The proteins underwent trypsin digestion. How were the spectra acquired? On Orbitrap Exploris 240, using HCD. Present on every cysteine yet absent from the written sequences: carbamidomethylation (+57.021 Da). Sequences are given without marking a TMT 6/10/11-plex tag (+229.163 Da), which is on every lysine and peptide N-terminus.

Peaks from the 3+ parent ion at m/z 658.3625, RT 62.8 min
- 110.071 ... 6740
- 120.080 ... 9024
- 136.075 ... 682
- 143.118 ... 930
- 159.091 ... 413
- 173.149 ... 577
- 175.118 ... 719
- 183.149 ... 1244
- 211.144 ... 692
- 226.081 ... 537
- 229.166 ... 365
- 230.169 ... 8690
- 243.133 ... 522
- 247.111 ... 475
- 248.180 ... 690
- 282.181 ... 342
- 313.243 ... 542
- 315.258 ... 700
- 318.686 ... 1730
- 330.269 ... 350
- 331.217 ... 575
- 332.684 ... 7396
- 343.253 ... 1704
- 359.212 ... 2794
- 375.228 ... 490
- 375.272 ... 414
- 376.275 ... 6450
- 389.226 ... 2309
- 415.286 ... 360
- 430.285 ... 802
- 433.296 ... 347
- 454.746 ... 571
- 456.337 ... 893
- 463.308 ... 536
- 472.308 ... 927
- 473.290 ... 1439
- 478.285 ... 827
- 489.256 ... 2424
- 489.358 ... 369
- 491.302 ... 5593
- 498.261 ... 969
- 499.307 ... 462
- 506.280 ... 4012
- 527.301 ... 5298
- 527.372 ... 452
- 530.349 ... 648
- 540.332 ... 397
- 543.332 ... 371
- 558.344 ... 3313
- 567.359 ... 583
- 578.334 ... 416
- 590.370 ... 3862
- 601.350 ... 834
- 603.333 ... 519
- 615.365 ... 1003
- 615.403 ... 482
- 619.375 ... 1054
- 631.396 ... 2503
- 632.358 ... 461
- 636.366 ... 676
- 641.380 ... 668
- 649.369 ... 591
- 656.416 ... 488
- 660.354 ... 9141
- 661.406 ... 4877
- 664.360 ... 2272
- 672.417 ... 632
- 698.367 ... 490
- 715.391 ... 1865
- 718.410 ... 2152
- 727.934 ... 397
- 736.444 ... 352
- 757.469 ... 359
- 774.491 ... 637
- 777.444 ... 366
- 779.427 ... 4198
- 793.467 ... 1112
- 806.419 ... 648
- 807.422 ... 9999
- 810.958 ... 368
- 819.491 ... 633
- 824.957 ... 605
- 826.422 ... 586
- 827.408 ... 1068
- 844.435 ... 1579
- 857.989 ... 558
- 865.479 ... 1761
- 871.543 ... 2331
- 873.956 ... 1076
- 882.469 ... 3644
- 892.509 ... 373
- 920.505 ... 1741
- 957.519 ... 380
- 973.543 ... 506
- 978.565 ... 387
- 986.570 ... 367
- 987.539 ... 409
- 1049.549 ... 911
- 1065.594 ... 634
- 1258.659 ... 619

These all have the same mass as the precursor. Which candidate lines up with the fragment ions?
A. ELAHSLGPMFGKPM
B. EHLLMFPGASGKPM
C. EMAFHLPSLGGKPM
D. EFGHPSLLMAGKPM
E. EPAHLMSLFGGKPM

Candidate E.

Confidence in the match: very high, 99%
Peak assignments: 110.071 imm(H), 120.080 imm(F), 230.169 tag ion, 247.111 y2, 331.217 a1, 332.684 b4++, 359.212 b1, 389.226 b5++, 454.746 b6++, 472.308 internal GGK, 489.256 b7-H2O++, 498.261 b7++, 499.307 a3, 527.301 b3, 619.375 internal FGGK, 636.366 a4, 664.360 b4, 718.410 y5, 777.444 b5, 865.479 y6, 978.565 y7, 1065.594 y8